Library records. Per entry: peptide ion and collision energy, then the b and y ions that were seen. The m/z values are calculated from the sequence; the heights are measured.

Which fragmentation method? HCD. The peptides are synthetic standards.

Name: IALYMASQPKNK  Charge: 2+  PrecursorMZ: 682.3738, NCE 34
147.113=87 y1+;
185.128=97 b2+;
261.156=44 y2+;
298.213=62 b3+;
486.303=100 y4+;
701.394=30 y6+;
772.431=66 y7+;
903.472=99 y8+;
1066.535=61 y9+;
1179.619=26 y10+

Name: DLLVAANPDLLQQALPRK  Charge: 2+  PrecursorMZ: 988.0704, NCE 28
147.113=1 y1+;
229.118=38 b2+;
303.214=1 y2+;
342.202=85 b3+;
400.267=39 y3+;
441.271=38 b4+;
512.308=28 b5+;
513.351=10 y4+;
583.345=24 b6+;
584.388=8 y5+;
639.880=11 y11++;
696.902=11 y12++;
697.388=16 b7+;
712.446=11 y6+;
732.420=11 y13++;
767.939=16 y14++;
794.441=2 b8+;
817.473=15 y15++;
840.505=15 y7+;
874.015=8 y16++;
930.557=3 y17++;
953.589=10 y8+;
1022.552=4 b10+;
1066.673=13 y9+;
1135.636=3 b11+;
1181.700=5 y10+;
1263.694=1 b12+;
1278.753=100 y11+;
1391.753=2 b13+;
1392.796=43 y12+;
1462.790=2 b14+;
1463.833=33 y13+;
1534.870=37 y14+;
1575.874=1 b15+;
1633.938=8 y15+;
1747.022=1 y16+

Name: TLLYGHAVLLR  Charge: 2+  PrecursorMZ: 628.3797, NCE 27
175.119=9 y1+;
215.139=73 b2+;
288.203=5 y2+;
328.223=33 b3+;
354.729=12 y6++;
383.240=14 y7++;
401.287=8 y3+;
464.772=49 y8++;
491.286=2 b4+;
500.355=10 y4+;
521.314=100 y9++;
571.393=23 y5+;
577.856=13 y10++;
685.367=17 b6+;
708.452=22 y6+;
756.404=5 b7+;
765.473=74 y7+;
855.472=4 b8+;
928.536=75 y8+;
968.556=4 b9+;
1041.620=42 y9+;
1081.641=3 b10+

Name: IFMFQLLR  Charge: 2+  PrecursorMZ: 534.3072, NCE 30
175.119=6 y1+;
261.160=30 b2+;
288.203=3 y2+;
338.711=1 y5++;
392.200=2 b3+;
401.287=4 y3+;
404.231=2 y6++;
477.765=1 y7++;
529.346=12 y4+;
676.414=40 y5+;
807.455=100 y6+;
954.523=35 y7+

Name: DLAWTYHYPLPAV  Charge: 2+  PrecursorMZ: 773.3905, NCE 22
118.086=1 y1+;
189.123=1 y2+;
229.118=11 b2+;
286.176=100 y3+;
300.155=12 b3+;
399.260=2 y4+;
486.235=5 b4+;
496.313=3 y5+;
525.738=1 b8++;
574.264=2 b9++;
587.282=3 b5+;
623.816=5 y10++;
630.806=4 b10++;
659.335=4 y11++;
679.332=12 b11++;
714.851=12 b12++;
750.346=1 b6+;
796.435=2 y7+;
887.405=2 b7+;
959.499=6 y8+;
1050.468=8 b8+;
1060.546=13 y9+;
1147.521=1 b9+;
1246.625=9 y10+;
1260.605=73 b10+;
1317.663=3 y11+;
1428.695=1 b12+

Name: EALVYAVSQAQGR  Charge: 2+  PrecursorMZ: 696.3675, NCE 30
175.119=9 y1+;
201.087=45 b2+;
232.140=10 y2+;
314.171=50 b3+;
360.199=3 y3+;
413.239=12 b4+;
431.236=11 y4+;
559.295=13 y5+;
576.303=4 b5+;
646.327=50 y6+;
647.340=21 b6+;
745.395=43 y7+;
746.408=18 b7+;
816.432=56 y8+;
979.496=100 y9+;
1078.564=24 y10+

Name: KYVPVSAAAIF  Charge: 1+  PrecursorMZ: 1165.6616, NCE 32
391.234=47 b3+;
488.287=13 b4+;
587.355=31 b5+;
674.387=20 b6+;
745.424=34 b7+;
775.435=39 y8+;
816.461=56 b8+;
887.499=100 b9+;
1000.583=76 b10+

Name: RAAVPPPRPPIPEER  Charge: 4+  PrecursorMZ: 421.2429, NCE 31
175.119=17 y1+;
228.146=2 b2+;
248.156=7 b5++;
265.632=9 y4++;
282.508=4 b8+++;
299.183=36 b3+;
304.162=20 y2+;
314.859=1 b9+++;
396.556=5 y10+++;
398.251=100 b4+;
419.227=4 y7++;
423.259=9 b8++;
428.907=7 y11+++;
433.204=4 y3+;
471.785=12 b9++;
495.304=1 b5+;
509.288=2 y14+++;
530.257=27 y4+;
545.804=53 y9++;
576.854=4 b11++;
594.330=82 y10++;
642.857=32 y11++;
837.446=15 y7+

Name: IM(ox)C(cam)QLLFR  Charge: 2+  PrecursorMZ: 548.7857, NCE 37
175.119=26 y1+;
261.127=12 b2+;
322.187=22 y2+;
418.726=1 y6++;
421.157=2 b3+;
435.271=22 y3+;
492.244=4 y7++;
548.355=40 y4+;
549.216=3 b4+;
662.300=1 b5+;
676.414=29 y5+;
836.445=100 y6+;
983.480=8 y7+

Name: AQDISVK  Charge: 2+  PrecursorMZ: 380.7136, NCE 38
147.113=100 y1+;
200.103=19 b2+;
246.181=38 y2+;
315.130=6 b3+;
333.213=70 y3+;
446.297=22 y4+;
561.324=25 y5+

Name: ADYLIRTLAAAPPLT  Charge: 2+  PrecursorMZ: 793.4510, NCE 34
120.066=1 y1+;
187.071=1 b2+;
233.150=2 y2+;
330.202=18 y3+;
350.135=3 b3+;
427.255=100 y4+;
463.219=2 b4+;
473.771=1 b8++;
498.292=3 y5+;
509.290=2 b9++;
544.809=2 b10++;
576.303=1 b5+;
580.327=1 b11++;
628.854=1 b12++;
677.380=1 b13++;
732.404=2 b6+;
833.452=1 b7+;
946.536=3 b8+;
1010.599=1 y10+;
1017.573=6 b9+;
1088.610=17 b10+;
1123.683=1 y11+;
1159.647=45 b11+;
1236.767=1 y12+;
1256.700=1 b12+